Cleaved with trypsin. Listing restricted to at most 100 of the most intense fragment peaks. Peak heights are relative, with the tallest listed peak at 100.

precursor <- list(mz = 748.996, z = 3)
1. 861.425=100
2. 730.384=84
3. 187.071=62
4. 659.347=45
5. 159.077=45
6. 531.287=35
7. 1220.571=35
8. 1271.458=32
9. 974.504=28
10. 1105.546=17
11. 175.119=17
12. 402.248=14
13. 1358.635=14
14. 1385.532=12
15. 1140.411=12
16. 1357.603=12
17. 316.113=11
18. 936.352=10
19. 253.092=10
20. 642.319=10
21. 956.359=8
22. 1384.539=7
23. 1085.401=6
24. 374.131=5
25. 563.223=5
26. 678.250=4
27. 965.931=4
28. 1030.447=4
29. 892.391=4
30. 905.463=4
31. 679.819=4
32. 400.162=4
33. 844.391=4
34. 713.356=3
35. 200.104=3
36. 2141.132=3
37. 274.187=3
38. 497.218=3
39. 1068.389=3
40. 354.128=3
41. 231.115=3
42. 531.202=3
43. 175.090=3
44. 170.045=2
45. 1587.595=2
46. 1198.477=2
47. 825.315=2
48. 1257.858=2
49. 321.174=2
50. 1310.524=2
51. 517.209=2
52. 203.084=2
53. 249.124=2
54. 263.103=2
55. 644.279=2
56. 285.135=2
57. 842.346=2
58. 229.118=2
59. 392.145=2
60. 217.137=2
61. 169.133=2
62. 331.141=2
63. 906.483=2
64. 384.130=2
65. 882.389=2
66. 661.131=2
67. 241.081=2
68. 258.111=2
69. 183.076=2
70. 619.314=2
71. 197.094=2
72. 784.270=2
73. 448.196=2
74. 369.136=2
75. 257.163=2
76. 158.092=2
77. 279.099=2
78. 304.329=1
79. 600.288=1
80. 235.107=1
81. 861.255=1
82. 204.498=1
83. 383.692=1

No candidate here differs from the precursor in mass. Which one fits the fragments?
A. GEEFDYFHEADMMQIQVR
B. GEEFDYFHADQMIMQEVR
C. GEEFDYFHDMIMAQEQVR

C
Matching the b and y ions to the spectrum gives 7 for A, 6 for B and 15 for C.

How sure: 0.99
Peak annotations: 158.092 is y1-NH3, 159.077 is a2, 175.090 is internal-MA-CO, 175.119 is y1, 187.071 is b2, 200.104 is internal-AQ, 203.084 is internal-MA, 235.107 is internal-FD-CO, 253.092 is internal-HD, 257.163 is y2-NH3, 263.103 is internal-FD, 274.187 is y2, 279.099 is internal-DY, 285.135 is internal-FH, 316.113 is b3, 321.174 is y5-H2O^2, 331.141 is internal-MAQ, 374.131 is internal-EFD-H2O, 384.130 is internal-HDM, 392.145 is internal-EFD, 400.162 is internal-FHD, 402.248 is y3, 448.196 is internal-YFH, 497.218 is internal-HDMI, 531.202 is internal-FHDM, 531.287 is y4, 563.223 is internal-DYFH, 642.319 is y5-NH3, 659.347 is y5, 713.356 is y6-NH3, 730.384 is y6, 844.391 is y7-NH3, 861.425 is y7, 974.504 is y8, 1105.546 is y9, 1140.411 is b9, 1220.571 is y10, 1271.458 is b10, 1384.539 is b11, 1385.532 is b11 13C